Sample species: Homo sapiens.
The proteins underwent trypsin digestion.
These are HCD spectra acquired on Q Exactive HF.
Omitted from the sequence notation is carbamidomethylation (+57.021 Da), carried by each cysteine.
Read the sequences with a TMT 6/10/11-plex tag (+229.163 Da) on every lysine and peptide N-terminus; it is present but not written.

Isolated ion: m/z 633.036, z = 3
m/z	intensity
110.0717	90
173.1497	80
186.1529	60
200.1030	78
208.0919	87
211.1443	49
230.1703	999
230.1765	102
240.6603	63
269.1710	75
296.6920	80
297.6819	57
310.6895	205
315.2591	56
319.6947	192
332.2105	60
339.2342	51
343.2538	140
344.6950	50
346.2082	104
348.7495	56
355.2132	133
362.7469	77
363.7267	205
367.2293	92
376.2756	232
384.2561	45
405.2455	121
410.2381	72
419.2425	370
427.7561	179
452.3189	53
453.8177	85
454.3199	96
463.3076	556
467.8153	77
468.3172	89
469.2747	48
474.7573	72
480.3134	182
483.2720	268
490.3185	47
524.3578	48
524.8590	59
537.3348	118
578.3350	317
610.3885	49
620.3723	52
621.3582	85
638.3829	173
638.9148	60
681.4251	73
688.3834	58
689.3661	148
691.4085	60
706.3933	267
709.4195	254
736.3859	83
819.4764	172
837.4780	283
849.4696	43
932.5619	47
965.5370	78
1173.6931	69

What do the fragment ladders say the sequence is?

Charge 3+ and m/z 633.036 put the neutral mass of the precursor at 1896.086 Da.

y series | from C-terminus | start H2O + H+ (19.018):
y1 376.2756: +357.2578 = K(+229.16)
y2 463.3076: +87.0320 = S
y3 578.3350: +115.0274 = D
y4 706.3933: +128.0583 = Q
y5 819.4764: +113.0831 = L/I
y6 932.5619: +113.0855 = L/I
Final y -> MH+: 964.53 = residues left unassigned

In the b series, reading runs from the N-terminus and begins at a proton (1.007):
b1 343.2538: +342.2465 = L/I with the terminal +229.16
b2 480.3134: +137.0596 = H
b3 537.3348: +57.0214 = G
b4 638.3829: +101.0481 = T
b5 709.4195: +71.0366 = A
b6 837.4780: +128.0585 = Q
b7 965.5370: +128.0590 = Q

Calculated mass 1896.083 Da; matched peptide LHGTAQQLLQDSK. The masses do not tell L from I, so that choice is not read from the ladders.

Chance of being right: 99%
Explained peaks: [(230.1703, "tag ion"), (463.3076, "y2"), (419.2425, "b6^2"), (578.3350, "y3"), (837.4780, "b6"), (483.2720, "b7^2"), (706.3933, "y4"), (709.4195, "b5"), (376.2756, "y1"), (310.6895, "b4-H2O^2"), (319.6947, "b4^2"), (480.3134, "b2"), (638.3829, "b4"), (819.4764, "y5"), (689.3661, "y4-NH3"), (343.2538, "b1"), (355.2132, "b5^2"), (537.3348, "b3"), (346.2082, "b5-H2O^2"), (110.0717, "imm. H"), (621.3582, "y9-H2O^2"), (965.5370, "b7"), (200.1030, "internal AQ"), (269.1710, "b3^2"), (681.4251, "a5"), (410.2381, "y5^2"), (474.7573, "b7-NH3^2"), (1173.6931, "b9-H2O"), (240.6603, "b2^2"), (691.4085, "b5-H2O"), (688.3834, "y4-H2O"), (315.2591, "a1"), (452.3189, "a2"), (620.3723, "b4-H2O"), (344.6950, "y4-H2O^2"), (610.3885, "a4"), (932.5619, "y6")]